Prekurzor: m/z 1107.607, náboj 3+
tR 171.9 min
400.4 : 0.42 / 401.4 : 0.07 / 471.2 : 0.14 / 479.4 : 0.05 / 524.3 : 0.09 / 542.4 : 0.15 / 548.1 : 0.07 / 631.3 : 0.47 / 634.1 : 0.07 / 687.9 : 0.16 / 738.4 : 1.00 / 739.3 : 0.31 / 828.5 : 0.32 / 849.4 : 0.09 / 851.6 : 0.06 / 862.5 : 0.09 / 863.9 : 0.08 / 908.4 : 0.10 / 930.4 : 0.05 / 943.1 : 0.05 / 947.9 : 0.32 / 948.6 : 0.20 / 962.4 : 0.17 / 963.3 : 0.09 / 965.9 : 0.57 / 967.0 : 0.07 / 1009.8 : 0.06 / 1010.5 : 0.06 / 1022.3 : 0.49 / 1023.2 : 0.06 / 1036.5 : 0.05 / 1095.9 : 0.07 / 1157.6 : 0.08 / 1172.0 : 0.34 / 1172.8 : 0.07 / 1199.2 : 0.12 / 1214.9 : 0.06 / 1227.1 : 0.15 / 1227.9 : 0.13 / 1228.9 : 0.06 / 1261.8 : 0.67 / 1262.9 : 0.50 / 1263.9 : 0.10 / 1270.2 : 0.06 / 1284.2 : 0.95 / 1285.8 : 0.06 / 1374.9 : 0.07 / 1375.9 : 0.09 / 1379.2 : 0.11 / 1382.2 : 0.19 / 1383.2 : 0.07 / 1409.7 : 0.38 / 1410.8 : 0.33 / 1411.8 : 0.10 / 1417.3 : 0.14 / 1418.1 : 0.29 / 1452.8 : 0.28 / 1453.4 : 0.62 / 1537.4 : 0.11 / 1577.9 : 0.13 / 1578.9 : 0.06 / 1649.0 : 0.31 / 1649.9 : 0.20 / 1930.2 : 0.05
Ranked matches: {"QFFAAGPFLPHGGVPAAPLALPQQGLPVAAPAGR": "90%"}
Intensity explained: 53% | Bonds covered: 14 of 33 | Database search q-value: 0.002 | From protein: Ribonucleases P/MRP protein subunit RPP25 (PAPYR_6540, A0ABQ8UJH5) | Location: 205-238 | Observed mass: 3319.799 Da
Matched peaks:
y8: 738.4
y13: 1261.8
y13+i: 1262.9
y13^2: 631.3
y4: 400.4
b14-NH3: 1409.7
y25^2: 1172.0
b14-NH3+i: 1410.8
y20^2: 947.9
y17^2: 828.5
y8+i: 739.3
b9-NH3: 962.4
y14^2: 687.9
b25-H2O^2 or b25-NH3^2: 1227.1
y6: 542.4
y5: 471.2
b16-NH3: 1577.9
y29^2: 1379.2
y10: 908.4
b9-NH3+i: 963.3
b8-NH3: 849.4
y6-H2O: 524.3
y18^2: 863.9
y14: 1374.9
y4+i: 401.4
y9: 851.6
b16-NH3+i: 1578.9
y11: 1036.5

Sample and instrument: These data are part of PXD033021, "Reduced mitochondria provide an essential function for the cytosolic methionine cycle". Taxonomy: Paratrimastix pyriformis. Sample details: material: cells; tmt channels: differential centrifugation subcellular fractions (LOPIT). Peptides were produced with trypsin as the protease. Measured on Orbitrap Fusion (CID). Fragment m/z values are accurate only to about 0.5.